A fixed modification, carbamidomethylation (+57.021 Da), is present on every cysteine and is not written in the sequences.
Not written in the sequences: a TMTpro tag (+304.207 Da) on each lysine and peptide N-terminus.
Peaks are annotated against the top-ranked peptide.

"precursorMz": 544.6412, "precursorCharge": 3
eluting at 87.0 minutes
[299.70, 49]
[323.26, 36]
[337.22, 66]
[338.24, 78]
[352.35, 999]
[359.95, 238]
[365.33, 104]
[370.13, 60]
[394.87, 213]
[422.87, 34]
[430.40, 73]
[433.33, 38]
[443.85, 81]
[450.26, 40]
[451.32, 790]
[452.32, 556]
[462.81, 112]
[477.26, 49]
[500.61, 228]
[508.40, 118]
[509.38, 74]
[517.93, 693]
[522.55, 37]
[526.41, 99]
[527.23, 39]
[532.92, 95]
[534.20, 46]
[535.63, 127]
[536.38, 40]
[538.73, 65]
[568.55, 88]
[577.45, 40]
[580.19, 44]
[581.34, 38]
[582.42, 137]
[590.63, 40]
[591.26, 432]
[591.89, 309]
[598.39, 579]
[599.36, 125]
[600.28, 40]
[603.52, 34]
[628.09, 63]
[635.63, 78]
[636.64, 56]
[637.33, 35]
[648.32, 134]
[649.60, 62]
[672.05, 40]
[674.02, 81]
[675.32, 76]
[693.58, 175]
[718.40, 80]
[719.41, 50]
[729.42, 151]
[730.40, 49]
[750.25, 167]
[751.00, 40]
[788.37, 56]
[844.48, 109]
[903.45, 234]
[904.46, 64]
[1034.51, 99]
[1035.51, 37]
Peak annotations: y1 +K 451.32, y2 +F 598.39, y2^2 299.70, y3 +M 729.42, y3^2 365.33, y4 +D 844.48, y4^2 422.87, y6^2 +NL 536.38, b3 +QQN 675.32, b4 +L 788.37, b4^2 394.87, b5 +D 903.45, b6 +M 1034.51, b6^2 517.93, b7^2 +F 591.26, b7-H2O^2 582.42, y2 M+1 599.36, y3 M+1 730.40, b5 M+1 904.46, b6 M+1 1035.51
Proposed peptides:
1. QQNLDMFK - near certain
Formula: C60[13C]14H120N14[15N]4O20S | Theoretical neutral mass: 1630.8998 Da | Mass error: +1.2 ppm | Share of listed intensity explained: 45% | Order taken from the database: Q1-Q2

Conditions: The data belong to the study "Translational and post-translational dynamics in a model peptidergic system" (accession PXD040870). Origin (species): Rattus norvegicus. Experimental condition: strain: Sprague Dawley; material: supraoptic nucleus (neuronal cell bodies); group: treatments mixed within TMT plex: control and 48 h water deprivation; fraction: 13. Digest: trypsin. Instrument used: Orbitrap Fusion Lumos. Fragmentation used: CID. Low-resolution MS/MS; allow 0.5 m/z on fragment masses.